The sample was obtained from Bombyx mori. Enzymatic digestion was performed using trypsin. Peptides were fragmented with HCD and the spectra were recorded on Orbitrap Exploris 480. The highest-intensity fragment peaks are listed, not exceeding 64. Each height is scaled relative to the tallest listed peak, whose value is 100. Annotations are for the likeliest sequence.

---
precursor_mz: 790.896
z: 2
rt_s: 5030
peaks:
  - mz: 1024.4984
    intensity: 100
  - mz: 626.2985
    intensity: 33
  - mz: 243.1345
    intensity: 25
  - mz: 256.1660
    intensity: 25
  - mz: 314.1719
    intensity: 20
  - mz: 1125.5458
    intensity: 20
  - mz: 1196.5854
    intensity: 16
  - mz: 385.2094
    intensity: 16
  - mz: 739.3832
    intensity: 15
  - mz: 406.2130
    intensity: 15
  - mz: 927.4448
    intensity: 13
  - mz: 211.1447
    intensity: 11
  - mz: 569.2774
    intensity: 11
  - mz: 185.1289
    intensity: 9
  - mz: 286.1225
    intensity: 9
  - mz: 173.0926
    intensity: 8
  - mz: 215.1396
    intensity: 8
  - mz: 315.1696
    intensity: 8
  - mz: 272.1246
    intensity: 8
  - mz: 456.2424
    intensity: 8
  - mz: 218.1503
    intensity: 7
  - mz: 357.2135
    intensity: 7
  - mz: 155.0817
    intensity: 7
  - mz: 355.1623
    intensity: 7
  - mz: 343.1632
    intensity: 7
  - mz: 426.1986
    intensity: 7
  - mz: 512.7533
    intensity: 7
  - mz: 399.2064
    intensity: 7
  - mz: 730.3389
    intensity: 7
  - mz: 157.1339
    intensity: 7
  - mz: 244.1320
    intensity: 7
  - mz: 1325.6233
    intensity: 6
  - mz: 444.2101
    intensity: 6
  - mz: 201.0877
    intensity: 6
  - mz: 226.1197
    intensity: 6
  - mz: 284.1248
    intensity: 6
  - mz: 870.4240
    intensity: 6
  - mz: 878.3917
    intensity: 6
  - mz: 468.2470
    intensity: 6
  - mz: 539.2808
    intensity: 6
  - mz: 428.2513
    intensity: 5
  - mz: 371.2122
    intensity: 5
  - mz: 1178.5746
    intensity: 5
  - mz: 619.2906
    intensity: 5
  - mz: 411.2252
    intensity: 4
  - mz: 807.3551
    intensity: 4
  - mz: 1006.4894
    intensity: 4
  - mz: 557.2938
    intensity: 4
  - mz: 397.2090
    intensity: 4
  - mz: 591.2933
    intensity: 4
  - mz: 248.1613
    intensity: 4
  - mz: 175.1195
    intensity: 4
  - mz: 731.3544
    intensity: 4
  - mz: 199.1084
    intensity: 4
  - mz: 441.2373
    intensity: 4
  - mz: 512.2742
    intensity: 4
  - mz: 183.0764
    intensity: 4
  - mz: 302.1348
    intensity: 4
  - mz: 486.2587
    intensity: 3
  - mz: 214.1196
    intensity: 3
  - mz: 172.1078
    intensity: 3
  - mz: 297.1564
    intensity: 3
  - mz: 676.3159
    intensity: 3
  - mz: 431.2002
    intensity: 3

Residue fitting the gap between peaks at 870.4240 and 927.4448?
The match is glycine (G): gap 57.0208, residue mass 57.0215.

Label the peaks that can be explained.
1024.4984 y10, 626.2985 y6, 243.1345 int(LE), 256.1660 b3, 314.1719 int(ALE), 1125.5458 y11, 1196.5854 y12, 385.2094 b4, 739.3832 y7, 406.2130 y4, 927.4448 y9, 569.2774 y5, 185.1289 int(AL), 286.1225 int(PGM), 173.0926 int(AT), 215.1396 int(LE-CO), 456.2424 b5, 218.1503 y2, 357.2135 a4, 155.0817 int(PG), 512.7533 y10(2+), 399.2064 int(PGMI), 157.1339 int(AL-CO), 1325.6233 y13, 201.0877 int(EA), 284.1248 int(EAT-H2O), 870.4240 y8, 539.2808 b6-H2O, 428.2513 a5, 1178.5746 y12-H2O, 619.2906 int(PGMIGY), 557.2938 b6, 199.1084 int(TP), 183.0764 int(EA-H2O), 302.1348 int(EAT)

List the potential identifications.
- AALEATPGMIGYGMAK: 0.99

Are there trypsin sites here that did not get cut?
Count: 0.

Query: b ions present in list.
b3, b4, b5 and b6.

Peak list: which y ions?
y2, y4, y5, y6, y7, y8, y9, y10, y11, y12 and y13.

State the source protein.
Dihydropteridine reductase (101742526, A0A8R2M6A5), residues 131 to 146.